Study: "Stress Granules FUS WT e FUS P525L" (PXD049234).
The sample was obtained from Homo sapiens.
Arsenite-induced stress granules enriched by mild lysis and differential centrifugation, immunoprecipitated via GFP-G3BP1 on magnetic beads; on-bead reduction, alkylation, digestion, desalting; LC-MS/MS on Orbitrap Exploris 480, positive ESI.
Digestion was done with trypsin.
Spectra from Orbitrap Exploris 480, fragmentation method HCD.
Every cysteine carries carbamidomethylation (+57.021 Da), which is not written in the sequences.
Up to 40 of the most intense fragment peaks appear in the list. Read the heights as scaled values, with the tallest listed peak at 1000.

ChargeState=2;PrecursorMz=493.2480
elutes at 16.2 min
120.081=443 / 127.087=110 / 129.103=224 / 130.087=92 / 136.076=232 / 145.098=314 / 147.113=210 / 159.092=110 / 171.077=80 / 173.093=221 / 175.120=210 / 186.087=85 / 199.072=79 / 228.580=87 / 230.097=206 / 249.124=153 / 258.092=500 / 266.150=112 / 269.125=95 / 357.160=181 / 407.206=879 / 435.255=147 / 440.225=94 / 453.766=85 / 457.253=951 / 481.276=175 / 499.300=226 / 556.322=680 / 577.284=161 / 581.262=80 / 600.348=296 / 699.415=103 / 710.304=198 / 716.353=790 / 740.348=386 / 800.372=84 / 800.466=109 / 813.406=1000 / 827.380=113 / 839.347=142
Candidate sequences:
* ATPCVPNAR 0.99
Modified residues: only the fixed ones; Elemental formula: C40H68N14O13S; Theoretical neutral mass: 984.4811 Da; Precursor mass error: +0.4 ppm; Share of listed intensity explained: 62%; From protein: Centrosomal protein of 57 kDa (CEP57, Q86XR8); Taxon: Homo sapiens; Observed mass: 984.481 Da
Peaks accounted for: 145.098: a(2), 173.093: b(2), 175.120: y(1), 186.087: internal NA, 230.097: internal PC-CO, 258.092: internal PC, 357.160: internal PCV, 407.206: y(7) 2+, 440.225: y(4)-NH3, 457.253: y(4), 556.322: y(5), 716.353: y(6), 740.348: b(7), 813.406: y(7)